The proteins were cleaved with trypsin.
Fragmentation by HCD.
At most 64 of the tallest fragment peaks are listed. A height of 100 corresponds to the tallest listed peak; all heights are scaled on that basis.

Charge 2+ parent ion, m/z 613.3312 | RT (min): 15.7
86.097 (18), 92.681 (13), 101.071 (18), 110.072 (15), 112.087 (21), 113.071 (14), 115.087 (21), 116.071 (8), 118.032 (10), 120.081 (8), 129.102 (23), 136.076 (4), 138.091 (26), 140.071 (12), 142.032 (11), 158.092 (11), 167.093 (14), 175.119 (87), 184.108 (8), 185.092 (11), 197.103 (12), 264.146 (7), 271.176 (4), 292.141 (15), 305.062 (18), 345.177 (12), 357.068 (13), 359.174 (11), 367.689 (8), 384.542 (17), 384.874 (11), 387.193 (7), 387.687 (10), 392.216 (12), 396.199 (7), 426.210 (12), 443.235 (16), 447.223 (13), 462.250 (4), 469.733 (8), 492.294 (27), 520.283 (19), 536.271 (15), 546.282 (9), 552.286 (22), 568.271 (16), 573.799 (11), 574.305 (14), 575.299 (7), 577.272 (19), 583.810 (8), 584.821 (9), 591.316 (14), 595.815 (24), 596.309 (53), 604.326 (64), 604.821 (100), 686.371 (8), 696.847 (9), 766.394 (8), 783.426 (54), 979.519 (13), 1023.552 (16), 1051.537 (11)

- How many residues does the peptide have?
  Residues: 10.

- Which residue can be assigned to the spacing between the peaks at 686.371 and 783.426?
  Observed 97.055, residue mass 97.053, matched to proline (P).

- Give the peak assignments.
  y1 +R at 175.119, y4 +GFL at 492.294, y5 +H[Carbamidomethyl] at 686.371, y6 +P at 783.426, y6++ at 392.216, b4 at 443.235, b6++ +PH[Carbamidomethyl] at 367.689, b7++ +G at 396.199, b8++ +F at 469.733, b9 +L at 1051.537, y1-NH3 at 158.092, y2-NH3 at 271.176, y6-NH3 at 766.394, y8-NH3 at 979.519, b4-NH3 at 426.210, b6-NH3++ at 359.174, b7-H2O++ at 387.193, b7-NH3++ at 387.687, a1 at 101.071, a9 at 1023.552, precursor-H2O++ at 604.326, precursor-NH3++ at 604.821, internal PH[Carbamidomethyl]-CO at 264.146, internal PH[Carbamidomethyl] at 292.141, Imm-L/I at 86.097, Imm-H at 110.072, Imm-R-NH3 at 112.087, Imm-F at 120.081

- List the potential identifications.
  QTGRPH[Carbamidomethyl]GFLR (prob. 90%)

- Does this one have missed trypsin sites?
  No, none.

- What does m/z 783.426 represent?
  The ion y6 accounts for m/z 783.426: the last 6 residues (PHGFLR), charge 1+.

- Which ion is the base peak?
  The annotation at m/z 604.821 is precursor-NH3++, which stands for the whole peptide after loss of ammonia.

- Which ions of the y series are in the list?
  y1, y4, y5 and y6.